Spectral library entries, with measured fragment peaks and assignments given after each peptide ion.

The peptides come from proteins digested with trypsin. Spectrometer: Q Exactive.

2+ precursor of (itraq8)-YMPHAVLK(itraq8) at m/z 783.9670
110.0713 132 imm H
139.0864 216
141.1020 164
143.1002 218
145.0990 144
145.1091 374
147.1072 230
160.0876 231
166.1012 401
172.1232 797
174.1308 139
175.1189 116
184.1200 116
185.0823 122
201.1824 906
203.1832 170
205.1889 156
219.1931 719
221.1943 121
223.1987 130
235.1188 162
255.1442 132
305.2087 121 intact tag
336.2188 210
440.2751 210 a1
451.3119 451 y1
468.2729 999 b1
491.6743 136
564.3982 368 y2
565.2496 150
566.2523 213
599.3095 506 b2
734.4973 211 y4
833.4128 163 b4
968.6091 503 y6
1262.7159 360
Estimated confidence: confident, 98%